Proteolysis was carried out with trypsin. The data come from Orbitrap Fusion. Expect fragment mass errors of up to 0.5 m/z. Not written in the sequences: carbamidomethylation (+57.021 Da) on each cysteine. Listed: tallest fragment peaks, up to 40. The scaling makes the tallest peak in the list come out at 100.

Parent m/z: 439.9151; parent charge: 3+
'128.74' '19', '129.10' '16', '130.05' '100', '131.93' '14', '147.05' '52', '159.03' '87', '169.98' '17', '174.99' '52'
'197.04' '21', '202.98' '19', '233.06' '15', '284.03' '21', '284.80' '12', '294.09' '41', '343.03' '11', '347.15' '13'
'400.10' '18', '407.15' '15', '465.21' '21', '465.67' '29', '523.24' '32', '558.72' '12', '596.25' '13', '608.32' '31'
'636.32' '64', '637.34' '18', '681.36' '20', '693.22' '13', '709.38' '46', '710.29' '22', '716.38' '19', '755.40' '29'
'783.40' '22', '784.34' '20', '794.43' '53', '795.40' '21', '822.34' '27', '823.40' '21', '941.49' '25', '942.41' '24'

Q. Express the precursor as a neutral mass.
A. With 1.00728 as the proton mass, (m/z − 1.00728) × 3 = 1316.723 Da.

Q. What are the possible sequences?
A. DSWGRPVLLFK
Confidence in the match: 99%
Lower-ranked matches: nothing close

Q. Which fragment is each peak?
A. 129.10 -> y1-H2O+, 130.05 -> y1-NH3+, 147.05 -> y1+, 159.03 -> Imm-W, 174.99 -> a2+, 202.98 -> b2+, 294.09 -> y2+, 400.10 -> b7++, 407.15 -> y3+, 465.67 -> y8++, 558.72 -> y9++, 716.38 -> y6+

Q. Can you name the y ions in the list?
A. y1, y2, y3, y6, y8 and y9.

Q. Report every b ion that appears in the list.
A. b2 and b7.

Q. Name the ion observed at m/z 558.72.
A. That peak, m/z 558.72, is y9++: the last 9 residues (WGRPVLLFK), charge 2+.

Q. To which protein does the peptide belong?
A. Peptide chain release factor 3 (prfC, Q110K2), residues 500 to 510.